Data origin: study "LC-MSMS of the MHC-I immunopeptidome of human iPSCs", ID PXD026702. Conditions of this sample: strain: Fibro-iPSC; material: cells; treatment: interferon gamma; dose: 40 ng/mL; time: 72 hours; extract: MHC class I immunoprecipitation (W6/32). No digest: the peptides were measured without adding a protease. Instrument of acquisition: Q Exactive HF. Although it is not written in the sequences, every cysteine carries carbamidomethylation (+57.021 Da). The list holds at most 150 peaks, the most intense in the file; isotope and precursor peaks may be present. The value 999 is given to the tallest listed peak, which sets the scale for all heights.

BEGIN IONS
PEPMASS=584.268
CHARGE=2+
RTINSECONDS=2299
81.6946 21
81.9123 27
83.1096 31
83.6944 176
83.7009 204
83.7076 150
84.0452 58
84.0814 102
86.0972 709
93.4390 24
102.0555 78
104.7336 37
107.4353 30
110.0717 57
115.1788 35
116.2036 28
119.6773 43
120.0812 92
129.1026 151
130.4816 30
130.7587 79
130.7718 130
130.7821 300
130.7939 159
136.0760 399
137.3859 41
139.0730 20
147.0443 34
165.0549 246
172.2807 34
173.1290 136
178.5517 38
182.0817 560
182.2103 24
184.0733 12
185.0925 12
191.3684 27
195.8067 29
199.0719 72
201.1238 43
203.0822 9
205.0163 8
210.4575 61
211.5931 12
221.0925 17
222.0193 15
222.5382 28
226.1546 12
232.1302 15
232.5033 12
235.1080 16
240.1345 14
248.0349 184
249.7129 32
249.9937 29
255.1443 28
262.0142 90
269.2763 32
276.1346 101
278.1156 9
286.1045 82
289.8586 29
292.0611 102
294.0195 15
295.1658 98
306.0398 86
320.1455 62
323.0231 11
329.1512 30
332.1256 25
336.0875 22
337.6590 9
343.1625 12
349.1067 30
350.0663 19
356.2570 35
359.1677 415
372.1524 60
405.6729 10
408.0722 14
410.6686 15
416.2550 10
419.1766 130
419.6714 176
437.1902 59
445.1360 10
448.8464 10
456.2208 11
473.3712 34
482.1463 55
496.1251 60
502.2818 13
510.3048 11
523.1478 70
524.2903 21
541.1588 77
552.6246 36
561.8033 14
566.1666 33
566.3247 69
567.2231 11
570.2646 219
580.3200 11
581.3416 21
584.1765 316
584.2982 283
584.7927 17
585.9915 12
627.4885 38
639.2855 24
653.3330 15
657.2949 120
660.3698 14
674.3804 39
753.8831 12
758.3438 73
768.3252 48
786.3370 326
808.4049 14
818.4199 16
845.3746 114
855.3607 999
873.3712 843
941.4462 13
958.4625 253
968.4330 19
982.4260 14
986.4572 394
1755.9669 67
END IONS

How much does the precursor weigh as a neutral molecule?
Applying (m/z − 1.00728) × 2 yields 1166.521 Da.

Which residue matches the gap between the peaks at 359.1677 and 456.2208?
Delta = 97.0531; match: proline (P) (residue mass 97.0528).

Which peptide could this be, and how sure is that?
* RSDPNSESLY (99%)

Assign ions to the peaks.
182.0817 y1, 295.1658 y2, 359.1677 b3, 456.2208 b4, 570.2646 b5, 657.2949 b6, 329.1512 b6++, 786.3370 b7, 873.3712 b8, 437.1902 b8++, 986.4572 b9, 639.2855 b6-H2O, 320.1455 b6-H2O++, 768.3252 b7-H2O, 855.3607 b8-H2O, 758.3438 a7, 845.3746 a8, 958.4625 a9, 173.1290 int SL-CO, 201.1238 int SL, 84.0452 imm(E-H2O), 86.0972 imm(L/I), 102.0555 imm(E), 136.0760 imm(Y)

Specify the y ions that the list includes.
y1 and y2.

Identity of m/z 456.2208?
The peak at m/z 456.2208 comes from b4, that is, the first 4 residues (RSDP), charge 1+.

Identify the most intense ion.
m/z 855.3607 is due to b8-H2O, that is, the first 8 residues (RSDPNSES), charge 1+ after loss of water.

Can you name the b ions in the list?
b3, b4, b5, b6, b7, b8 and b9.